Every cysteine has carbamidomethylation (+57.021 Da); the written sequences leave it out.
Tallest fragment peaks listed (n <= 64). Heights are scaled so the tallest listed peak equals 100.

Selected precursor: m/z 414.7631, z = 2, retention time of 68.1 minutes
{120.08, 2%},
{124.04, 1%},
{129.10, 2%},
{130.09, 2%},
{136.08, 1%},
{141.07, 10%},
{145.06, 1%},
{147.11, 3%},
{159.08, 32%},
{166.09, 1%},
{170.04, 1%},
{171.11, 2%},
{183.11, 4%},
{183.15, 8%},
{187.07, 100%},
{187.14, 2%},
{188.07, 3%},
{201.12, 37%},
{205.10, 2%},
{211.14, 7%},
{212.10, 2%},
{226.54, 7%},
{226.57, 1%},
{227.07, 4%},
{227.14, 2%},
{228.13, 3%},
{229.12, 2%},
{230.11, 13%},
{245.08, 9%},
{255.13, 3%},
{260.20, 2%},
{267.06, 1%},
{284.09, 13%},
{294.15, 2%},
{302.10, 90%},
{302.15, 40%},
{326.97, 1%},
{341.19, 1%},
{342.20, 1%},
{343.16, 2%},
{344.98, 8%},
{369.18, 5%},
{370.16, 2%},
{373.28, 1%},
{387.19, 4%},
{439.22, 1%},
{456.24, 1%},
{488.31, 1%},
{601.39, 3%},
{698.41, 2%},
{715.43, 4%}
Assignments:
715.43 y6
147.11 y1
228.13 b2
601.39 y5
129.10 y1-H2O
260.20 y2
698.41 y6-NH3
130.09 y1-NH3
456.24 b4
488.31 y4
373.28 y3
439.22 b4-NH3
Best candidate: INLDLLK
Posterior probability: 0.45
Runners-up: LNLDLLK (prob. 0.45); none of these (prob. 0.10)
These differ only by I and L, which have the same mass.

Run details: The sample comes from Fervidobacterium pennivorans DSM 9078. Sample details: strain: DSM 9078; genome: CP003260. Proteolytic enzyme: trypsin. The mass spectrometer used for acquisition was Orbitrap Exploris 480.